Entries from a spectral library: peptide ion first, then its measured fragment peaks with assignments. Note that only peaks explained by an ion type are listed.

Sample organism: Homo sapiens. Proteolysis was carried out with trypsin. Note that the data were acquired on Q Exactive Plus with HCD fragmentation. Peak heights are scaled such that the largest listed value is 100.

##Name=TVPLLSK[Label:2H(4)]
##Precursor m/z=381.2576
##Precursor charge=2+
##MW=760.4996
m/z intensité attribution
86.097 13 immonium L/I
133.128 5 y_1-H2O
134.112 3 y_1-NH3
151.138 8 y_1
173.129 100 a_2
183.149 15 internal PL-CO
201.124 16 b_2
211.144 26 internal PL
238.170 11 y_2
281.200 18 y_5(2+)
324.228 9 internal PLL
351.255 14 y_3
411.261 3 b_4
464.341 8 y_4
561.391 34 y_5
Match probability: 99%